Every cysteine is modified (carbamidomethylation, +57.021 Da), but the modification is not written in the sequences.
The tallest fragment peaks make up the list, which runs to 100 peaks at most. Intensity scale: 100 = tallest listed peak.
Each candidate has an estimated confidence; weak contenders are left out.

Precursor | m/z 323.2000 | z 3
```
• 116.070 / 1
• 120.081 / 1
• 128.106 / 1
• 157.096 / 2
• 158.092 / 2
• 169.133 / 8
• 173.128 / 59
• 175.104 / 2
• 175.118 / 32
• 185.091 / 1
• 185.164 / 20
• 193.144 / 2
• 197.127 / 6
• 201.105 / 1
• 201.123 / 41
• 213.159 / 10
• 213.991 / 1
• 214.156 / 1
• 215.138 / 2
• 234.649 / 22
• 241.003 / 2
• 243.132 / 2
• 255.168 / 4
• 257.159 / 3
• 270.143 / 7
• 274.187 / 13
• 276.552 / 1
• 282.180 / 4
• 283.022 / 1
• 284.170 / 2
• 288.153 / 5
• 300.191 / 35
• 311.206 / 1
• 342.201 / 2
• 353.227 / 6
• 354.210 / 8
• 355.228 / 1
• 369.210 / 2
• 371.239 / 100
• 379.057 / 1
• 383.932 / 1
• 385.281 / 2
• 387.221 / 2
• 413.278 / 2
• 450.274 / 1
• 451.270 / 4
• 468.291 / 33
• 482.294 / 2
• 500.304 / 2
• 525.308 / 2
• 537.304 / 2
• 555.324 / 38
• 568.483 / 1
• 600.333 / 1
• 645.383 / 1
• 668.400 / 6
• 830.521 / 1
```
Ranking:
1) SLVISPPVR (confidence 90%)
Mods: none | Formula: C44H78N12O12 | Organism: Homo sapiens | Precursor neutral mass: 966.578 Da | Order not shown by the fragments: S1-L2
Fragment ions:
y1	175.118
y2	274.187
y3	371.239
y4	468.291
y4++	234.649
y5	555.324
y6	668.400
b2	201.123
b3	300.191
b4	413.278
b5	500.304
y1-NH3	158.092
y2-NH3	257.159
y3-H2O	353.227
y3-NH3	354.210
b3-H2O	282.180
b5-H2O	482.294
a2	173.128
a4	385.281
int(SP-CO)	157.096
int(PV-CO)	169.133
int(SP)	185.091
int(LV-CO)	185.164
int(PV)	197.127
int(LV)	213.159

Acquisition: The sample was obtained from Homo sapiens. Protease used: trypsin. MS2 fragmentation method: HCD.